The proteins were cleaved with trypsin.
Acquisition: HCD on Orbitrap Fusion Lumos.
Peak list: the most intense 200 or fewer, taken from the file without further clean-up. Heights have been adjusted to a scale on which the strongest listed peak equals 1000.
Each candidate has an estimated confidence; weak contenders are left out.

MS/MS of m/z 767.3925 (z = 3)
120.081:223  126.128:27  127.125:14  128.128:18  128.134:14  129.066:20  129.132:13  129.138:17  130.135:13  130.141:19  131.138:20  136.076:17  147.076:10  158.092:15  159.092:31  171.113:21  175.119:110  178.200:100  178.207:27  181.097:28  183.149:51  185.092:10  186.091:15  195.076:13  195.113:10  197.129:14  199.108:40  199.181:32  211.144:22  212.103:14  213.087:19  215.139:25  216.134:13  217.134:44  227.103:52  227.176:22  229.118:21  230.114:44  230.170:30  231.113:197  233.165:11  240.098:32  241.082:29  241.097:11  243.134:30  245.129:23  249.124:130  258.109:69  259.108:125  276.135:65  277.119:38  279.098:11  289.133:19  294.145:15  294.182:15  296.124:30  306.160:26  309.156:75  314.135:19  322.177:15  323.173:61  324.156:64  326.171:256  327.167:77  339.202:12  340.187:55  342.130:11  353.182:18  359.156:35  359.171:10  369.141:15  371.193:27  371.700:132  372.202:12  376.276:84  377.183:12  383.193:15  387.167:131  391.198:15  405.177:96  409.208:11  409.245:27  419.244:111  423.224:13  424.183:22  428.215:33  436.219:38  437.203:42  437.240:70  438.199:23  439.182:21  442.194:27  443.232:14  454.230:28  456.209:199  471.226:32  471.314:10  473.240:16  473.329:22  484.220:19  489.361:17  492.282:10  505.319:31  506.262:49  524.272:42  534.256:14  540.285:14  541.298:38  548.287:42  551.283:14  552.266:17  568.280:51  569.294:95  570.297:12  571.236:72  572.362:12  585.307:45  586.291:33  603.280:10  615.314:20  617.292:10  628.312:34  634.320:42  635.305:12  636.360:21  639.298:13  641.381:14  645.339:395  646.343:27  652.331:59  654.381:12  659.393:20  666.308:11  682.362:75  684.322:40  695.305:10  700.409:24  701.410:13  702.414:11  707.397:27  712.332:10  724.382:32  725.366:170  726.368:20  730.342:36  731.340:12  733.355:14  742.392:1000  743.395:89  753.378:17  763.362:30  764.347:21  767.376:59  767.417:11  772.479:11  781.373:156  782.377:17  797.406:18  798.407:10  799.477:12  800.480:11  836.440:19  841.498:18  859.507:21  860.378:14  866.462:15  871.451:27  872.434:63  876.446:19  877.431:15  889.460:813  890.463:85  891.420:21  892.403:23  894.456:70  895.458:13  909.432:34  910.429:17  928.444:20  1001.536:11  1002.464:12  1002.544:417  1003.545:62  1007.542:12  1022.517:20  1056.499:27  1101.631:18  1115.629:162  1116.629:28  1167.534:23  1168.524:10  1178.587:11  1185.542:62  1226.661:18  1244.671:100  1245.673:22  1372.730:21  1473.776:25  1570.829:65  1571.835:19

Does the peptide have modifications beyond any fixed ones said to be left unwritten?
No modifications to list.

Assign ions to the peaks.
immonium F 120.081 | reporter ion 126.128 | reporter ion 127.125 | reporter ion 128.128 | reporter ion 128.134 | reporter ion 129.132 | reporter ion 129.138 | reporter ion 130.135 | reporter ion 130.141 | reporter ion 131.138 | y1-17 158.092 | int PT-28 171.113 | y1 175.119 | int PT-18 181.097 | int PL-28 183.149 | int DP-28 185.092 | int PP 195.113 | int PT 199.108 | int LI-28 199.181 | int PL 211.144 | int TQ-18 212.103 | int DP 213.087 | int EL-28 215.139 | int FP-28 217.134 | int PE 227.103 | int LI 227.176 | int LD 229.118 | int TQ 230.114 | int QE-18 240.098 | int EL 243.134 | int FP 245.129 | a2 249.124 | int QE 258.109 | b2-18 259.108 | int FQ 276.135 | b2 277.119 | y2-17 289.133 | int DPT-18 296.124 | y2 306.160 | int PTQ-18 309.156 | int DPT 314.135 | int PEL-18 322.177 | y5^2 323.173 | int PPE 324.156 | int PLD 326.171 | int PTQ 327.167 | int QPL 339.202 | int PEL 340.187 | int QEL-18 353.182 | int TQE 359.156 | int QEL 371.193 | y6^2 371.700 | y6^2 M+1 372.202 | a3 377.183 | b3-18 387.167 | b3 405.177 | y3 419.244 | int PLDP 423.224 | int PPEL 437.240 | int DPTQ 442.194 | int QPLD 454.230 | int PTQE 456.209 | int FPPE 471.226 | b4-18 484.220 | int PLDPT 524.272 | y4 548.287 | int PPELM 568.280 | int PTQEL 569.294 | int PTQEL M+1 570.297 | b5 615.314 | y5-17 628.312 | y5 645.339 | y5 M+1 646.343 | int PLDPTQ 652.331 | b6-18 712.332 | y6-18 724.382 | y6-17 725.366 | y6-17 M+1 726.368 | b6 730.342 | b6 M+1 731.340 | y6 742.392 | y6 M+1 743.395 | y7-18 871.451 | y7-17 872.434 | y7 889.460 | y7 M+1 890.463 | b8 928.444 | y8 1002.544 | y8 M+1 1003.545 | b9 1056.499 | y9 1115.629 | y9 M+1 1116.629 | b10-18 1167.534 | b10 1185.542 | y10-18 1226.661 | y10 1244.671 | y10 M+1 1245.673 | y11 1372.730 | y12 1473.776 | y13 1570.829 | y13 M+1 1571.835

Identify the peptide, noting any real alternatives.
EFQPLDPTQELIFPPELMR
ID confidence: 99%
Also possible: -

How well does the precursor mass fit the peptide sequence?
Compared with the calculated m/z (767.3926), the error amounts to -0.1 ppm.

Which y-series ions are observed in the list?
y1, y2, y3, y4, y5, y6, y7, y8, y9, y10, y11, y12 and y13.